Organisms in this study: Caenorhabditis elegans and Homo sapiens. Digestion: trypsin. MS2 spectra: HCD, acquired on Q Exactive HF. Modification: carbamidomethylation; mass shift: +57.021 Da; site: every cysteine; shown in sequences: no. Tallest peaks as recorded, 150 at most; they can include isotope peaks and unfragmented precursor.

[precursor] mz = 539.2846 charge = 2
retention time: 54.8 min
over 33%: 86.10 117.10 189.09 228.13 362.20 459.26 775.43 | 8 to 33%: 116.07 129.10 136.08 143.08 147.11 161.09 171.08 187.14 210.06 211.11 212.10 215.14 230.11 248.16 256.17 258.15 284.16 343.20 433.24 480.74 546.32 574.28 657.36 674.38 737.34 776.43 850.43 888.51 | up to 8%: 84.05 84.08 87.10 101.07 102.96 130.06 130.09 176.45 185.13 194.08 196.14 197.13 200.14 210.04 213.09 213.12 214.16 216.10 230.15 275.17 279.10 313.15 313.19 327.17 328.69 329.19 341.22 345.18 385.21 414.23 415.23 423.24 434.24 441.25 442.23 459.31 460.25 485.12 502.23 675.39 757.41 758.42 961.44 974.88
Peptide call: VQLYDPNTK
ID confidence: 99%
Modified residues: none; Formula: C48H76N12O16; Calculated mass: 1076.5502 Da; Intensity explained: 50%; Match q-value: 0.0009; Observed mass: 1076.555 Da
Peak assignments:
imm(Q-NH3) 84.05
imm(K-NH3) 84.08
imm(L/I) 86.10
imm(L/I) isotope 87.10
imm(Q) 101.07
y(1)-H2O 129.10
y(1)-NH3 130.09
imm(Y) 136.08
y(1) 147.11
a(2) 200.14
b(2)-NH3 211.11
int PN 212.10
int DP 213.09
int NT 216.10
b(2) 228.13
y(2)-H2O 230.15
y(2) 248.16
int YD 279.10
int PNT 313.15
b(3) 341.22
y(3)-NH3 345.18
y(3) 362.20
y(4)-H2O 441.25
y(4)-NH3 442.23
y(4) 459.26
y(8)-H2O++ 480.74
y(5) 574.28
y(6) 737.34
y(7) 850.43
Further peaks fit a co-eluting peptide: STITQLASQK/2 at m/z 538.80, with b(2) 189.09, y(2) 275.17, y(4) 433.24, y(5) 546.32, y(6) 674.38, y(7) 775.43, y(8) 888.51